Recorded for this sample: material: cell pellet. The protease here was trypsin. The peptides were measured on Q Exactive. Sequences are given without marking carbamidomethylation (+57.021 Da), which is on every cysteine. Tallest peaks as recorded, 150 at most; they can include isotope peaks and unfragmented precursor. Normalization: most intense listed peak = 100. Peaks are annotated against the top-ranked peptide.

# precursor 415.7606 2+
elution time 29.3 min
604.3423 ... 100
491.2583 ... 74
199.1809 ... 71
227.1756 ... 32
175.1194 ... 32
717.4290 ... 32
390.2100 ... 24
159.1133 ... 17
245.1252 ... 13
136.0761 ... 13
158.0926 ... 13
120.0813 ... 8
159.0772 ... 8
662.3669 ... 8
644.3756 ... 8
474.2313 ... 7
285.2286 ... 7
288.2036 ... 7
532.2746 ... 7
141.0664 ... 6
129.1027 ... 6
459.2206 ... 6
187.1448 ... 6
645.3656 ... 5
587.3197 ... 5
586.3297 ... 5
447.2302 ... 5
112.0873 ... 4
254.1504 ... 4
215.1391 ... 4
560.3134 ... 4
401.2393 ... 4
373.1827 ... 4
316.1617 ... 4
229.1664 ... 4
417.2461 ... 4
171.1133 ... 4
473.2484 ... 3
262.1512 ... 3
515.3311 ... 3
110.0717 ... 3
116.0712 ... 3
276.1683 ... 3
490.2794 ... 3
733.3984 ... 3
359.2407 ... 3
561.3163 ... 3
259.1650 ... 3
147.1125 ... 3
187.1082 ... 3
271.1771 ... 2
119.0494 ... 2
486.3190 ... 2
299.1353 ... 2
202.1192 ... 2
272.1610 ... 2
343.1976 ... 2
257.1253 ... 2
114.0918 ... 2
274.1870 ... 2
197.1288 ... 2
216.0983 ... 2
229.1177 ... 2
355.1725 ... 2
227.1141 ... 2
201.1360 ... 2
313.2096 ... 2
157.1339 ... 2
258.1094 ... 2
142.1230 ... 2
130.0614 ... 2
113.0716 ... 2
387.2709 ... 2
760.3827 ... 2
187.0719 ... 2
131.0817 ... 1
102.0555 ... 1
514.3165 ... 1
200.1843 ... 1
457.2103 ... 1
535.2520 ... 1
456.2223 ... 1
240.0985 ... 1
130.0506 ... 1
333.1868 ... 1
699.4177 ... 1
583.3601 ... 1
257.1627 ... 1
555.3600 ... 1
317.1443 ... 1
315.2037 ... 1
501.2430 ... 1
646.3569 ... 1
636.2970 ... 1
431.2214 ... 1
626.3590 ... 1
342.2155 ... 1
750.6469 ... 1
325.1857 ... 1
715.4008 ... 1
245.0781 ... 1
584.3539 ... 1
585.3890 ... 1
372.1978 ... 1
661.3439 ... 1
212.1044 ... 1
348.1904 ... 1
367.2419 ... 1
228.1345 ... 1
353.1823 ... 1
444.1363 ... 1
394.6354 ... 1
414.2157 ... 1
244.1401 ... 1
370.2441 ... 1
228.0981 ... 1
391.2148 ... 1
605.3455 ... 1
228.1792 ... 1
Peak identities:
175.1194: y(1)
262.1512: y(2)
333.1868: y(3)
390.2100: y(4)
491.2583: y(5)
604.3423: y(6)
717.4290: y(7)
227.1756: b(2)
158.0926: y(1)-NH3
244.1401: y(2)-H2O
245.1252: y(2)-NH3
316.1617: y(3)-NH3
372.1978: y(4)-H2O
373.1827: y(4)-NH3
473.2484: y(5)-H2O
474.2313: y(5)-NH3
586.3297: y(6)-H2O
587.3197: y(6)-NH3
699.4177: y(7)-H2O
199.1809: a(2)
131.0817: int. TG-CO
141.0664: int. TG-H2O
159.0772: int. TG
187.1448: int. IT-CO
197.1288: int. IT-H2O
215.1391: int. IT
216.0983: int. GAS
317.1443: int. TGAS
112.0873: immonium R-NH3
200.1843: a(2) iso1
228.1792: b(2) iso1
391.2148: y(4) iso1
605.3455: y(6) iso1
Call: ILITGASR
Confidence: almost certain, 99%
PTMs: none; Molecular formula: C36H67N11O11; Calculated mass: 829.5022 Da; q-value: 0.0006; Protein: 3-oxoacyl-[acyl-carrier-protein] reductase (HMPREF9195_00726, A0AA87NRB6); Residues: 8-15; Precursor neutral mass: 829.507 Da
Probably mixed in: VATAMALR (2+, m/z 416.74): b(2) 171.1133, b(3) 272.1610, y(2) 288.2036, b(4) 343.1976, y(3) 359.2407, y(4) 490.2794, y(5) 561.3163, y(6) 662.3669, y(7) 733.3984